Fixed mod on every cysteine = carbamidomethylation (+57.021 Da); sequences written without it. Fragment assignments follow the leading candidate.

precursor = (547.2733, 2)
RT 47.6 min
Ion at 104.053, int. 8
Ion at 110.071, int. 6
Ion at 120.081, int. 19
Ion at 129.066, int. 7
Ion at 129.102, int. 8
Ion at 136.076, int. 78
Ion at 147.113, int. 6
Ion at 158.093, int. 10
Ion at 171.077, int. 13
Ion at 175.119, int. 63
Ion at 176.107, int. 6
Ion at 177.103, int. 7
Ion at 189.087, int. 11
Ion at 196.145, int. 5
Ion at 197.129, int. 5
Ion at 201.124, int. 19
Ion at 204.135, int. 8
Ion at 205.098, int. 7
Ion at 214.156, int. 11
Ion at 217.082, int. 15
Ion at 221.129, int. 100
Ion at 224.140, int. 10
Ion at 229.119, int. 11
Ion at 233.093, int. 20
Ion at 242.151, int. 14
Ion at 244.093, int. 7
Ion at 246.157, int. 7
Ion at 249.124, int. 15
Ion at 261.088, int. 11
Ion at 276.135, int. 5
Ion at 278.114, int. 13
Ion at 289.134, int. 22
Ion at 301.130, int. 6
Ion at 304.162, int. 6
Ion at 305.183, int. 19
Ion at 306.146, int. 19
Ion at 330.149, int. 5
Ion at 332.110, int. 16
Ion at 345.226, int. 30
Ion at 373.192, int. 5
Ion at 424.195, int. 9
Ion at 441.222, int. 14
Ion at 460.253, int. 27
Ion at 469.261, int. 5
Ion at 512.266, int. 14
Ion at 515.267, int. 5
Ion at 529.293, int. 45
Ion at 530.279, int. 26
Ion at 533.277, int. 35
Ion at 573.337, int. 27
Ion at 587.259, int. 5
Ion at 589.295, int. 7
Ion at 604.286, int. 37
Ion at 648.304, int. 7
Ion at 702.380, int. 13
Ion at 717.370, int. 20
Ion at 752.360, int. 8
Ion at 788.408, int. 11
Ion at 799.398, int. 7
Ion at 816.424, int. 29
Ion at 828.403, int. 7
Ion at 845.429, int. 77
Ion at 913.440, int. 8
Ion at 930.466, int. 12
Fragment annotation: 221.129 -> a(2)+, 136.076 -> imm. Y, 845.429 -> y(7)+, 175.119 -> y(1)+, 604.286 -> y(4)+, 717.370 -> y(5)+, 306.146 -> b(3)+, 120.081 -> imm. F, 249.124 -> b(2)+, 441.222 -> y(3)+, 242.151 -> internal GAI, 788.408 -> y(6)+, 158.093 -> y(1)-NH3+, 424.195 -> y(3)-NH3+, 177.103 -> internal FG-CO, 828.403 -> y(7)-NH3+, 205.098 -> internal FG, 129.066 -> internal GA, 304.162 -> y(2)+, 110.071 -> imm. H, 301.130 -> internal YH, 587.259 -> y(4)-NH3+, 276.135 -> internal FGA
Best candidate: TFGAIYHER, almost certain
Molecular formula: C50H72N14O14 | Calculated mass: 1092.5352 Da | Precursor error: -2.9 ppm | Share of listed intensity explained: 49% | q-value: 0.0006 | Protein match: 7TM-HD extracellular (HMPREF0397_0582, D5RBJ7) | Protein's organism: Fusobacterium nucleatum | Measured neutral mass: 1092.532 Da | Residues the ladder does not order: T1-F2
Probable second peptide in the scan: TDDIDPMTGK (2+, m/z 546.75): 147.113 -> y(1)+, 204.135 -> y(2)+, 217.082 -> b(2)+, 305.183 -> y(3)+, 332.110 -> b(3)+, 533.277 -> y(5)+, 648.304 -> y(6)+

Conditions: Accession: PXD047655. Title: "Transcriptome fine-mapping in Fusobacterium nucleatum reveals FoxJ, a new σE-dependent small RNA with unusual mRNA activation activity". Species of origin: Fusobacterium nucleatum subsp. nucleatum ATCC 23726. Sample conditions: strain: ATCC 23726; material: cells; genome: NZ_CP028109.1. Protease: trypsin. Tandem mass spectra were obtained on Orbitrap Fusion by means of HCD fragmentation.